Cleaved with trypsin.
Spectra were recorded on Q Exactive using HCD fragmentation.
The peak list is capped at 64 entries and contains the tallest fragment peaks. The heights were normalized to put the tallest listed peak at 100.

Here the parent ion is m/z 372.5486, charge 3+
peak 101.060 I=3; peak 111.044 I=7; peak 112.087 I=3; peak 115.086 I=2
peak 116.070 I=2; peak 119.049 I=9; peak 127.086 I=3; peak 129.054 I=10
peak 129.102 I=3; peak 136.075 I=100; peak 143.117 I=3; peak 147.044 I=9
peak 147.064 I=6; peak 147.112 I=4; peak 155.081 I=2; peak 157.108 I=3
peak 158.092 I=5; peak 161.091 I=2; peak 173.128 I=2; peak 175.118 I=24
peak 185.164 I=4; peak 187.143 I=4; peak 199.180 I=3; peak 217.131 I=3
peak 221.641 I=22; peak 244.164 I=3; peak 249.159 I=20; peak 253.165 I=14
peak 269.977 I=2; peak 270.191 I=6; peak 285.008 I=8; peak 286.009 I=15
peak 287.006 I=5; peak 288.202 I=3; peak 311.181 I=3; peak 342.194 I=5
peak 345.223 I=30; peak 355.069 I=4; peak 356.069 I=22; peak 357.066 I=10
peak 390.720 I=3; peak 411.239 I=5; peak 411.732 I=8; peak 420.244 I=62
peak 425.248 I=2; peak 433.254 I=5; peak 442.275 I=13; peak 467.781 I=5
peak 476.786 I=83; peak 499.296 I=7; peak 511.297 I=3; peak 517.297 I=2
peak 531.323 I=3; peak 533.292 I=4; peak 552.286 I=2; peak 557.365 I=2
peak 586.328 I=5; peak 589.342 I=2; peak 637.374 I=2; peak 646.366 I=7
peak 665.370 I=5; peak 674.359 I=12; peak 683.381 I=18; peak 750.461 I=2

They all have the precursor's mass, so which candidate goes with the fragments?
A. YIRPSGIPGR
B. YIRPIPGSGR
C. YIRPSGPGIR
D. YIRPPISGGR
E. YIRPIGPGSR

Selected: C, YIRPSGPGIR. b and y ions matched: 12 for A, 8 for B, 14 for C, 8 for D and 8 for E.

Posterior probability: 0.99
Peaks accounted for:
112.087 Imm-R-NH3
127.086 int GP-CO
136.075 Imm-Y
155.081 int GP
157.108 y(1)-H2O
158.092 y(1)-NH3
175.118 y(1)
217.131 b(3)(2+)
221.641 y(4)(2+)
249.159 a(2)
270.191 y(2)-H2O
288.202 y(2)
342.194 y(7)(2+)
345.223 y(3)
411.239 y(8)-H2O(2+)
411.732 y(8)-NH3(2+)
420.244 y(8)(2+)
425.248 y(4)-NH3
433.254 b(3)
442.275 y(4)
467.781 y(9)-H2O(2+)
476.786 y(9)(2+)
499.296 y(5)
586.328 y(6)
646.366 a(6)
665.370 y(7)-H2O
674.359 b(6)
683.381 y(7)